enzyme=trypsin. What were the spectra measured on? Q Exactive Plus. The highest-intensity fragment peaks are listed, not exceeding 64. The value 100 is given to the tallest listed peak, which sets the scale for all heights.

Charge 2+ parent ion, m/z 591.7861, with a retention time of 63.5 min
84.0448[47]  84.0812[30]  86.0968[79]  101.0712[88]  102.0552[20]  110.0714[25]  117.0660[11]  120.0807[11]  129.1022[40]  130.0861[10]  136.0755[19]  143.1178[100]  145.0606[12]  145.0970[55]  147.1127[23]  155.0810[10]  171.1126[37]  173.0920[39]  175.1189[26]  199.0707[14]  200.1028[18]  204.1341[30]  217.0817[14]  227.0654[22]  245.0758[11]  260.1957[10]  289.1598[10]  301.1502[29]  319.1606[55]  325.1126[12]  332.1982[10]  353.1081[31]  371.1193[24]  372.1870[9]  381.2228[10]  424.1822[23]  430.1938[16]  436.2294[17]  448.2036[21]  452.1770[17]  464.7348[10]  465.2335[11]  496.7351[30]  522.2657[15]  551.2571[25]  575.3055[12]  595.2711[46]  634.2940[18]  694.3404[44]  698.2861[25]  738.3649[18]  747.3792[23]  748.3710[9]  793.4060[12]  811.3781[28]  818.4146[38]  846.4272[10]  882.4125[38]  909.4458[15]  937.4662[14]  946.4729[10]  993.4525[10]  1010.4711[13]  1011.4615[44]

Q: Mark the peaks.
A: 84.04 [imm. Q-NH3]; 86.10 [imm. L/I]; 101.07 [imm. Q]; 120.08 [imm. F]; 145.10 [a2]; 155.08 [b2-H2O]; 173.09 [b2]; 175.12 [y1]; 289.16 [y2]; 301.15 [b3]; 372.19 [b4]; 436.23 [y3]; 496.74 [y8-H2O 2+]; 551.26 [y4]; 634.29 [y5-CH4SO]; 698.29 [y5]; 747.38 [y6-CH4SO]; 811.38 [y6]; 818.41 [y7-CH4SO]; 882.41 [y7]; 946.47 [y8-CH4SO]; 993.45 [y8-NH3]; 1010.47 [y8]

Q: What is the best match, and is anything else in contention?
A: TAQALM[+15.9949]DFNR (confidence 0.90)

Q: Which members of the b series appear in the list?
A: b2, b3 and b4.

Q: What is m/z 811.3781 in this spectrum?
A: Ion y6 is the peak at m/z 811.3781: the last 6 residues (LMDFNR), charge 1+.